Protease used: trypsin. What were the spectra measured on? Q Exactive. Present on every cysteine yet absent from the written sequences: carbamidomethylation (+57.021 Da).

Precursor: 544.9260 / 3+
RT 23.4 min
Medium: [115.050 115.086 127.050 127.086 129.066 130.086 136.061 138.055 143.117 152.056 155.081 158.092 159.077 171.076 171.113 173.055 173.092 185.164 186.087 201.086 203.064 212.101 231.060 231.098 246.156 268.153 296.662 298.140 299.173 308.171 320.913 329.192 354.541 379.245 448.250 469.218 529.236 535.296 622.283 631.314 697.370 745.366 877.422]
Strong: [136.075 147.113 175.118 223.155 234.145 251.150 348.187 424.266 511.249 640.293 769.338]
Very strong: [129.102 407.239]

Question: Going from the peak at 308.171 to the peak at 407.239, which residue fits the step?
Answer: For a gap of 99.068, the match is valine (V), with residue mass 99.068.

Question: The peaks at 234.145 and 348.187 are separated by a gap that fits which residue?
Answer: It works out to 114.042, which fits asparagine (N) (residue mass 114.043).

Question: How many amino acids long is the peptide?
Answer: Peptide length = 15 residues.

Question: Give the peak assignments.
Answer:
129.102  y(1)-H2O
407.239  b(4)
251.150  b(2)
136.075  Imm-Y
223.155  a(2)
640.293  y(5)
348.187  y(3)
511.249  y(4)
147.113  y(1)
234.145  y(2)
769.338  y(6)
130.086  y(1)-NH3
308.171  b(3)
535.296  b(5)
171.113  internal LG
296.662  b(6)++
622.283  y(5)-H2O
379.245  a(4)
745.366  b(8)-H2O
268.153  b(5)++
158.092  internal QG-CO
231.098  internal TE
186.087  internal QG
143.117  internal LG-CO
115.050  internal GG

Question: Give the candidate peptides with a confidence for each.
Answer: HLGVQGGNTEEYNSK
Confidence: confident
Runners-up: none found